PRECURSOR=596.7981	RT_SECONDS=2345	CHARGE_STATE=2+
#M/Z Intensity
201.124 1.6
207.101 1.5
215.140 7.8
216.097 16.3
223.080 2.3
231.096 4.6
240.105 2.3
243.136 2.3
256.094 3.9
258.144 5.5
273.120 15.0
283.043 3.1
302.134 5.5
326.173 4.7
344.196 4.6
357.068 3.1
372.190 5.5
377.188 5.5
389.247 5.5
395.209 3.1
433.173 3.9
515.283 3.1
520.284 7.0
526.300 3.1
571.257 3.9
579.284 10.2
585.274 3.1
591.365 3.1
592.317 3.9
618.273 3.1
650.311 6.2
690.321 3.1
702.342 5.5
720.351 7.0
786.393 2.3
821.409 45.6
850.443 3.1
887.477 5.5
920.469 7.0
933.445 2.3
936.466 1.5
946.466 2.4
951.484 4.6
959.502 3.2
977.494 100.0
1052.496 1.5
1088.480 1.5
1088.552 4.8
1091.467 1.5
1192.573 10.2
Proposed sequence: SQGVTEAMLEK [almost certain]
Monoisotopic mass: 1191.5805 Da
Mass error: +0.9 ppm
Share of listed intensity explained: 70%
Order not shown by the fragments: S1-Q2, E6-A7, L9-K11
Fragment matches: [(977.494, "y9"), (821.409, "y7"), (216.097, "b2"), (273.120, "b3"), (215.140, "int. LE-CO"), (720.351, "y6"), (920.469, "y8"), (520.284, "y4"), (302.134, "int. TEA"), (372.190, "b4"), (702.342, "y6-H2O"), (258.144, "y2-H2O"), (389.247, "y3"), (231.096, "int. TE"), (344.196, "a4"), (256.094, "b3-NH3"), (433.173, "int. TEAM"), (959.502, "y9-H2O"), (243.136, "int. LE"), (201.124, "int. VT")]

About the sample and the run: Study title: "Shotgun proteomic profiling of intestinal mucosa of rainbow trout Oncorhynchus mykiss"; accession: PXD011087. Sample: Oncorhynchus mykiss. The sample: material: posterior intestinal mucosa; treatment: mock exposure (sterile tryptic soya broth); time: 3 days post exposure; extract: FASP tryptic digest. Protease used: trypsin. Mass spectrometer: TripleTOF 5600.